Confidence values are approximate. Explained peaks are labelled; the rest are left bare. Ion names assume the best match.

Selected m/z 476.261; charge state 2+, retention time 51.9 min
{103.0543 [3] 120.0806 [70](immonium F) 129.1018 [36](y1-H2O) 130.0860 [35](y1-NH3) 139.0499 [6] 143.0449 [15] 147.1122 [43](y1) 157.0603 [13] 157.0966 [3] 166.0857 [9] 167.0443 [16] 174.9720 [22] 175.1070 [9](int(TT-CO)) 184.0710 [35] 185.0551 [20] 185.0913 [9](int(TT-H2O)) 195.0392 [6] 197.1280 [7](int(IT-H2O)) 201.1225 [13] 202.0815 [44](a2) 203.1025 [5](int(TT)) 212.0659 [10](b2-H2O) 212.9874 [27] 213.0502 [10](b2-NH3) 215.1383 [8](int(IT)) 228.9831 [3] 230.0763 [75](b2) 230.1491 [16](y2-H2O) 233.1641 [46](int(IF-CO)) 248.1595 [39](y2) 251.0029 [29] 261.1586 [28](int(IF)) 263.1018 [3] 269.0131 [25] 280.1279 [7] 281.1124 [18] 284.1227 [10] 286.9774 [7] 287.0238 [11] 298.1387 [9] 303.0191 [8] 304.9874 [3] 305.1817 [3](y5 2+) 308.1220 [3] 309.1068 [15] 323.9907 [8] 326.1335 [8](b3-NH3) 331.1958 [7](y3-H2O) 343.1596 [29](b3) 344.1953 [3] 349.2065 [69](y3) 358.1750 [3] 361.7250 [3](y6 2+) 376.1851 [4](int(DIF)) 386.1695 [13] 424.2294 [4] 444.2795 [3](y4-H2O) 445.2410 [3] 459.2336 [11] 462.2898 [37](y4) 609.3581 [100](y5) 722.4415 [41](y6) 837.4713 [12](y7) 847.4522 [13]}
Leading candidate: NDIFITTK (confident, 99%)
Molecular formula: C43H70N10O14
Calculated mass: 950.5073 Da
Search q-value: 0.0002
Neutral mass: 950.507 Da
Stretches of unproven order: none

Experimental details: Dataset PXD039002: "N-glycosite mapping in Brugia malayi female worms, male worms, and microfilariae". In terms of species, the sample is from Brugia malayi. The study maps N-linked glycosylation sites across the proteome of the filarial parasite Brugia malayi at three host stages: adult female worms, adult male worms and microfilariae. Tryptic peptides were deglycosylated with PNGase F in 18O water, either without enrichment (total) or after Fbs1-GYR enrichment of N-glycopeptides. Each stage sample was a pooled lysate analysed in technical triplicate. Sample details: material: whole worms; time: adult female; treatment: PNGase F deglycosylation in 18O water; extract: total tryptic peptides (no enrichment). Enzyme: trypsin. Instrument used: Q Exactive. Fragmentation used: HCD.